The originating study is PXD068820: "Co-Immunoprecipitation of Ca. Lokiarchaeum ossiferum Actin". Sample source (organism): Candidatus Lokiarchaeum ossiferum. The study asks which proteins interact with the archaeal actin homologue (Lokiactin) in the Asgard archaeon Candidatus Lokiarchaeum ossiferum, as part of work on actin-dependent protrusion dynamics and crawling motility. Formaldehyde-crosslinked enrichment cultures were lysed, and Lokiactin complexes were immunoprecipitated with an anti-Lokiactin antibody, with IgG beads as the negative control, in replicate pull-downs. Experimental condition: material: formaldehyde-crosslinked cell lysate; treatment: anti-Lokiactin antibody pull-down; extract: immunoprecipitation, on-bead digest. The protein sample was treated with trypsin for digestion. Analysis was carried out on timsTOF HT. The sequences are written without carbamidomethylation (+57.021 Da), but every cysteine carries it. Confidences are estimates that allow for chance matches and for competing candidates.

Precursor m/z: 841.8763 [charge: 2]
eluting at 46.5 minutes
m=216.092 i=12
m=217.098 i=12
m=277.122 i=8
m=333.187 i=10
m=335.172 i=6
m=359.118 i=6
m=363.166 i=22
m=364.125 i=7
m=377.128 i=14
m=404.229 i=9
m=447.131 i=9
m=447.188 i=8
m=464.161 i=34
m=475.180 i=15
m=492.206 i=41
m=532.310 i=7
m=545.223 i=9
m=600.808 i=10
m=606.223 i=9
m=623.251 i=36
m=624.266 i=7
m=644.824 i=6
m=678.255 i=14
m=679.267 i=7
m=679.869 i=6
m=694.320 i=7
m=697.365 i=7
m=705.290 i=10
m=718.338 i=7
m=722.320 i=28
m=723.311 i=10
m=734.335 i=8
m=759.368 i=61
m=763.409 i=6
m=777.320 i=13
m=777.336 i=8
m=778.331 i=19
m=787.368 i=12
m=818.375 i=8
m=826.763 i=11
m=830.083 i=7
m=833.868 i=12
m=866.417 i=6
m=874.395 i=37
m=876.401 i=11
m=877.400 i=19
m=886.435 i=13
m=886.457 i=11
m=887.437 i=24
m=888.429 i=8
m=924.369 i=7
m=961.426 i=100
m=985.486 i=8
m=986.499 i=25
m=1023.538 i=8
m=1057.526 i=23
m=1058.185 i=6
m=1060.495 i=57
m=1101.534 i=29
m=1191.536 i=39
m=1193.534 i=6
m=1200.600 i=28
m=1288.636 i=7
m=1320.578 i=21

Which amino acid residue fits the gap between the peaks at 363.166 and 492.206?
The residue matching the gap of 129.040 is glutamate (E), residue mass 129.043.

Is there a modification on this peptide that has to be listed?
Nope.

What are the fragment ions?
335.17	a(3)
363.17	b(3)
404.23	y(3)
447.19	internal-EMVS
475.18	b(4)-NH3
492.21	b(4)
606.22	b(5)-NH3
623.25	b(5)
694.32	a(6)
705.29	b(6)-NH3
722.32	b(6)
759.37	y(6)
874.40	y(7)
924.37	b(8)
961.43	y(8)
1060.50	y(9)
1191.54	y(10)
1320.58	y(11)

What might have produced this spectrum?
{"TNFEMVSDPEEAWK": "almost certain"}